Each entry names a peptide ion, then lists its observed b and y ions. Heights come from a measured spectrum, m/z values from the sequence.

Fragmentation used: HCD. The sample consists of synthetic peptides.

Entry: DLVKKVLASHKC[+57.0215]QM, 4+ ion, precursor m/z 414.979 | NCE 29
```text
(150.058 : 0.260) [y1]
(229.118 : 0.320) [b2]
(278.117 : 0.020) [y2]
(325.490 : 0.020) [y8^3+]
(328.187 : 0.050) [b3]
(342.226 : 0.060) [b6^2+]
(352.154 : 0.060) [y5^2+]
(358.513 : 0.030) [y9^3+]
(364.557 : 0.030) [b10^3+]
(395.670 : 0.110) [y6^2+]
(398.768 : 0.020) [b7^2+]
(401.211 : 0.030) [y10^3+]
(431.189 : 0.260) [y7^2+]
(438.148 : 0.040) [y3]
(443.909 : 0.200) [y11^3+]
(460.599 : 0.070) [b12^3+]
(476.932 : 1.000) [y12^3+]
(487.731 : 0.430) [y8^2+]
(503.285 : 0.080) [b13^3+]
(514.627 : 0.170) [y13^3+]
(537.265 : 0.160) [y9^2+]
(546.332 : 0.040) [b10^2+]
(566.242 : 0.090) [y4]
(584.377 : 0.090) [b5]
(601.313 : 0.420) [y10^2+]
(610.380 : 0.030) [b11^2+]
(665.360 : 0.100) [y11^2+]
(683.445 : 0.030) [b6]
(703.301 : 0.040) [y5]
(790.333 : 0.050) [y6]
(861.371 : 0.040) [y7]
(974.455 : 0.020) [y8]
```

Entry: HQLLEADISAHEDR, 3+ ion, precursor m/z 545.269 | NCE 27
```text
(175.119 : 0.230) [y1]
(266.125 : 0.680) [b2]
(278.627 : 0.370) [y4^2+]
(290.146 : 0.200) [y2]
(311.171 : 0.040) [b5^2+]
(314.146 : 0.200) [y5^2+]
(346.690 : 0.070) [b6^2+]
(357.662 : 0.510) [y6^2+]
(379.209 : 0.180) [b3]
(404.203 : 0.080) [b7^2+]
(414.204 : 0.990) [y7^2+]
(419.188 : 0.240) [y3]
(460.745 : 0.060) [b8^2+]
(471.717 : 0.120) [y8^2+]
(492.293 : 0.200) [b4]
(504.261 : 0.140) [b9^2+]
(507.236 : 0.250) [y9^2+]
(556.247 : 0.700) [y4]
(571.757 : 0.260) [y10^2+]
(608.309 : 0.080) [b11^2+]
(621.336 : 0.310) [b5]
(627.284 : 0.460) [y5]
(628.299 : 0.420) [y11^2+]
(672.831 : 0.120) [b12^2+]
(684.841 : 0.890) [y12^2+]
(692.373 : 0.120) [b6]
(714.317 : 0.990) [y6]
(730.344 : 0.160) [b13^2+]
(748.871 : 0.430) [y13^2+]
(807.400 : 1.000) [b7]
(827.401 : 0.120) [y7]
(920.484 : 0.120) [b8]
(942.428 : 0.110) [y8]
(1007.516 : 0.030) [b9]
(1013.465 : 0.100) [y9]
(1078.553 : 0.050) [b10]
(1142.507 : 0.100) [y10]
(1255.591 : 0.040) [y11]
```

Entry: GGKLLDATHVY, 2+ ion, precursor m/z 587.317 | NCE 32
```text
(115.050 : 0.024) [b2]
(182.081 : 0.833) [y1]
(243.145 : 0.428) [b3]
(281.150 : 0.250) [y2]
(356.229 : 0.976) [b4]
(418.208 : 0.310) [y3]
(447.246 : 1.000) [b9^2+]
(469.313 : 0.238) [b5]
(496.780 : 0.345) [b10^2+]
(519.256 : 0.119) [y4]
(530.295 : 0.119) [y9^2+]
(558.806 : 0.048) [y10^2+]
(584.340 : 0.167) [b6]
(590.293 : 0.167) [y5]
(705.320 : 0.322) [y6]
(756.425 : 0.298) [b8]
(818.404 : 0.560) [y7]
(893.484 : 0.202) [b9]
(931.488 : 0.310) [y8]
```

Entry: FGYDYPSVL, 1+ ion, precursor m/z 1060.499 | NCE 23
```text
(231.170 : 0.020) [y2]
(368.160 : 0.010) [b3]
(415.255 : 1.000) [y4]
(483.187 : 0.100) [b4]
(578.318 : 0.150) [y5]
(646.251 : 0.290) [b5]
(693.345 : 0.020) [y6]
(743.304 : 0.060) [b6]
(830.336 : 0.060) [b7]
(856.409 : 0.020) [y7]
(929.404 : 0.400) [b8]
```

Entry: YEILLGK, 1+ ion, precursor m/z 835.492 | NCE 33
```text
(147.113 : 0.060) [y1]
(204.134 : 0.220) [y2]
(293.113 : 0.820) [b2]
(317.218 : 0.440) [y3]
(406.197 : 1.000) [b3]
(430.302 : 0.270) [y4]
(519.281 : 0.410) [b4]
(543.386 : 0.150) [y5]
(632.365 : 0.050) [b5]
(672.429 : 0.020) [y6]
(689.387 : 0.020) [b6]
```

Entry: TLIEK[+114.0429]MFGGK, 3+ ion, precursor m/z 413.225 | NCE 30
```text
(147.113 : 0.310) [y1]
(204.134 : 0.200) [y2]
(215.139 : 1.000) [b2]
(261.156 : 0.530) [y3]
(328.223 : 0.070) [b3]
(391.205 : 0.040) [y6^2+]
(408.224 : 0.690) [y4]
(512.268 : 0.160) [y8^2+]
(539.265 : 0.400) [y5]
(781.403 : 0.430) [y6]
(910.445 : 0.450) [y7]
```

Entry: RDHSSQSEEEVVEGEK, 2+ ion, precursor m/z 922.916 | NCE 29
```text
(147.113 : 0.220) [y1]
(272.135 : 0.340) [b2]
(276.155 : 0.110) [y2]
(333.177 : 0.840) [y3]
(409.194 : 0.070) [b3]
(462.219 : 0.680) [y4]
(496.226 : 0.060) [b4]
(528.721 : 0.090) [b9^2+]
(561.288 : 0.410) [y5]
(583.258 : 0.070) [b5]
(593.242 : 1.000) [b10^2+]
(642.776 : 0.800) [b11^2+]
(660.356 : 0.170) [y6]
(692.310 : 0.260) [b12^2+]
(711.317 : 0.090) [b6]
(756.832 : 0.290) [b13^2+]
(785.342 : 0.250) [b14^2+]
(789.399 : 0.070) [y7]
(849.864 : 0.340) [b15^2+]
(918.441 : 0.120) [y8]
(927.391 : 0.170) [b8]
(1056.434 : 0.130) [b9]
(1134.516 : 0.040) [y10]
(1185.477 : 0.340) [b10]
(1284.545 : 0.410) [b11]
(1383.614 : 0.400) [b12]
(1512.656 : 0.310) [b13]
(1569.678 : 0.070) [b14]
(1573.698 : 0.120) [y14]
(1698.720 : 0.070) [b15]
```

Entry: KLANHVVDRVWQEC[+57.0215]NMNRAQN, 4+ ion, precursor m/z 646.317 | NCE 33
```text
(133.061 : 1.000) [y1]
(242.186 : 0.069) [b2]
(261.119 : 0.069) [y2]
(282.666 : 0.361) [b5^2+]
(313.223 : 0.042) [b3]
(332.156 : 0.028) [y3]
(332.200 : 0.208) [b6^2+]
(381.735 : 0.028) [b7^2+]
(427.266 : 0.056) [b4]
(439.248 : 0.014) [b8^2+]
(440.251 : 0.069) [b11^3+]
(482.937 : 0.111) [b12^3+]
(488.258 : 0.167) [y4]
(517.299 : 0.083) [b9^2+]
(525.951 : 0.208) [b13^3+]
(564.325 : 0.597) [b5]
(566.833 : 0.083) [b10^2+]
(579.295 : 0.028) [b14^3+]
(602.300 : 0.625) [y5]
(659.873 : 0.236) [b11^2+]
(663.394 : 0.056) [b6]
(719.334 : 0.028) [y17^3+]
(723.902 : 0.278) [b12^2+]
(733.341 : 0.278) [y6]
(751.037 : 0.125) [b18^3+]
(774.716 : 0.069) [b19^3+]
(788.423 : 0.305) [b13^2+]
(817.402 : 0.139) [b20^3+]
(818.722 : 0.083) [y20^3+]
(847.384 : 0.222) [y7]
(853.386 : 0.042) [y13^2+]
(868.438 : 0.097) [b14^2+]
(877.489 : 0.028) [b8]
(910.899 : 0.056) [y14^2+]
(925.460 : 0.153) [b15^2+]
(960.434 : 0.264) [y15^2+]
(1007.415 : 0.083) [y8]
(1009.968 : 0.069) [y16^2+]
```

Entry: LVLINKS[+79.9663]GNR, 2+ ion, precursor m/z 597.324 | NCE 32
```text
(175.119 : 0.080) [y1]
(213.160 : 1.000) [b2]
(289.162 : 0.020) [y2]
(326.244 : 0.520) [b3]
(346.183 : 0.190) [y3]
(378.163 : 0.090) [y6^2+]
(424.736 : 0.010) [b7^2+]
(434.705 : 0.110) [y7^2+]
(439.328 : 0.040) [b4]
(491.247 : 0.360) [y8^2+]
(513.182 : 0.090) [y4]
(540.782 : 0.100) [y9^2+]
(553.371 : 0.020) [b5]
(641.277 : 0.050) [y5]
(681.466 : 0.020) [b6]
(755.320 : 0.250) [y6]
(868.404 : 0.210) [y7]
(981.488 : 0.220) [y8]
```

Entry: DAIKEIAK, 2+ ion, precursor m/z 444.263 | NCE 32
```text
(147.113 : 0.470) [y1]
(187.071 : 0.380) [b2]
(218.150 : 0.330) [y2]
(331.234 : 0.170) [y3]
(351.231 : 0.190) [y6^2+]
(386.750 : 0.370) [y7^2+]
(428.250 : 0.120) [b4]
(460.277 : 0.380) [y4]
(557.293 : 0.410) [b5]
(588.372 : 1.000) [y5]
(670.377 : 0.160) [b6]
(701.456 : 0.410) [y6]
(741.414 : 0.150) [b7]
(772.493 : 0.160) [y7]
```

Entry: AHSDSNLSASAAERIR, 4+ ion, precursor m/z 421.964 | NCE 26
```text
(175.119 : 0.040) [y1]
(209.103 : 0.080) [b2]
(222.656 : 0.020) [y3^2+]
(288.203 : 0.020) [y2]
(296.135 : 0.020) [b3]
(358.214 : 0.060) [y6^2+]
(363.164 : 0.010) [b7^2+]
(401.730 : 0.280) [y7^2+]
(411.162 : 0.040) [b4]
(437.249 : 0.640) [y8^2+]
(480.765 : 1.000) [y9^2+]
(498.194 : 0.060) [b5]
(537.307 : 0.100) [y10^2+]
(612.237 : 0.350) [b6]
(725.321 : 0.060) [b7]
```

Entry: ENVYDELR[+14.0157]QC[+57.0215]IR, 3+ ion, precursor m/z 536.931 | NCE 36
```text
(175.119 : 0.130) [y1]
(244.093 : 0.110) [b2]
(288.203 : 0.020) [y2]
(373.708 : 0.010) [y5^2+]
(430.250 : 0.310) [y6^2+]
(448.234 : 0.050) [y3]
(494.771 : 0.480) [y7^2+]
(552.285 : 0.710) [y8^2+]
(576.292 : 0.140) [y4]
(633.817 : 1.000) [y9^2+]
(683.351 : 0.320) [y10^2+]
(740.372 : 0.060) [y11^2+]
```